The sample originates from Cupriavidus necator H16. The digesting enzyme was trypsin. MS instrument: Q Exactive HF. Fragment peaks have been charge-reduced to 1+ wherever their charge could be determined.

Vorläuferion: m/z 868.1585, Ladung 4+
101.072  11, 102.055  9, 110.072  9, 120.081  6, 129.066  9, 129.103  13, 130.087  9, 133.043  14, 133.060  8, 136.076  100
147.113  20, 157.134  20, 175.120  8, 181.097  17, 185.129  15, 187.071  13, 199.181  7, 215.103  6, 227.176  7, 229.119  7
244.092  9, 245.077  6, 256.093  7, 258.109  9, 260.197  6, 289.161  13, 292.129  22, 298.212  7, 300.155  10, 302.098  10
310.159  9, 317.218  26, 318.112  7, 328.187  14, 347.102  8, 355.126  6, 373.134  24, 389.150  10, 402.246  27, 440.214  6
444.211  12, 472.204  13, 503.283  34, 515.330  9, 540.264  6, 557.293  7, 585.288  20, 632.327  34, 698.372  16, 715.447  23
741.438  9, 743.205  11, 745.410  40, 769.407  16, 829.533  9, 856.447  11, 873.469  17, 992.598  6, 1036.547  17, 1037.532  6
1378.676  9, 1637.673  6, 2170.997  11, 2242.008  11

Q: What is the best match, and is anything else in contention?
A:
1) AGEDVLLALDC[+57.0215]AASEFYHEGEGVYQLEGEGLK - 99%

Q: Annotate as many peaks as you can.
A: 136.076 -> immonium Y | 745.410 -> y7 | 632.327 -> y6 | 503.283 -> y5 | 317.218 -> y3 | 373.134 -> b4 | 292.129 -> int. YQ | 157.134 -> int. LA-CO | 147.113 -> y1 | 585.288 -> b6 | 873.469 -> y8 | 769.407 -> b8 | 698.372 -> b7 | 185.129 -> int. LA | 133.043 -> immonium C(cam) | 328.187 -> int. DVL | 129.103 -> y1-H2O | 472.204 -> b5 | 187.071 -> int. GE | 444.211 -> a5 | 856.447 -> y8-NH3 | 101.072 -> a2 | 2170.997 -> y19 | 389.150 -> int. LDC[+57.0215] | 300.155 -> int. ALD | 302.098 -> int. GED | 1378.676 -> y13 | 130.087 -> y1-NH3 | 102.055 -> immonium E | 244.092 -> int. GEG | 258.109 -> b3 | 110.072 -> immonium H | 129.066 -> b2 | 347.102 -> int. DC[+57.0215]A | 199.181 -> int. LL-CO | 557.293 -> a6 | 298.212 -> int. LLA | 227.176 -> int. LL | 229.119 -> int. LD | 120.081 -> immonium F | 260.197 -> y2 | 215.103 -> int. DV | 245.077 -> int. ED | 355.126 -> b4-H2O

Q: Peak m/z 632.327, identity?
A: m/z 632.327 is y6: the last 6 residues (EGEGLK), charge 1+.

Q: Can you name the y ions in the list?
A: y1, y2, y3, y5, y6, y7, y8, y13 and y19.